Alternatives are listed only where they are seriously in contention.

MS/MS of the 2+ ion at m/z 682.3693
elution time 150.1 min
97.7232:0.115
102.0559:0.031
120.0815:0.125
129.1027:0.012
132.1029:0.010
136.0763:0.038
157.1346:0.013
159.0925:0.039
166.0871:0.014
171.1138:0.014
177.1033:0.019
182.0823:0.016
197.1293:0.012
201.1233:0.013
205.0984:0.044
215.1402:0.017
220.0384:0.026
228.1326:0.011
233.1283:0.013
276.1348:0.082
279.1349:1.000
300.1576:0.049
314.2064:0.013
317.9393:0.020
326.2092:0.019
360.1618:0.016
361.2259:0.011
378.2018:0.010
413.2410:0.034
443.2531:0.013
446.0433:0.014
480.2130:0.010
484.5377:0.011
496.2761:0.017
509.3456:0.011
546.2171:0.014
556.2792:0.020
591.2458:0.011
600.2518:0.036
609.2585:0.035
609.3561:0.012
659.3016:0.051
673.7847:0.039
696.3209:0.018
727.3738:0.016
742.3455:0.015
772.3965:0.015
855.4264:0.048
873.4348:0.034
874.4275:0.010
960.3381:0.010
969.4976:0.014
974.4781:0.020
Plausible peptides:
* IGEIMDITLVPY [0.99]
Modifications: none | Error: +9.9 ppm | Explained intensity: 61% | Bonds covered: 9 of 11 | From protein: Gamma-interferon-inducible lysosomal thiol reductase (NEMVEDRAFT_v1g246231, A7SMR3) | Position in protein: 55-66 | Organism: Nematostella vectensis | Observed mass: 1362.724 Da | Cleavage: one end was not made by the enzyme
Peaks accounted for:
102.06 E immonium
136.08 Y immonium
171.11 b2
182.08 y1
197.13 int. VP
215.14 int. IT
279.13 y2
300.16 b3
314.21 int. TLV
360.16 int. IMD
378.20 y3
413.24 b4
443.25 int. DITL
659.30 b6
772.40 b7
855.43 b8-H2O
873.43 b8

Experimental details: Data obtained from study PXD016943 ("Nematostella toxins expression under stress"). The sample was sourced from Nematostella vectensis. Recorded for this sample: material: whole polyps (3 females pooled); strain: North Carolina population; treatment: control (20 °C, normal conditions). The digest was prepared with trypsin. MS2 spectra: HCD, acquired on Q Exactive.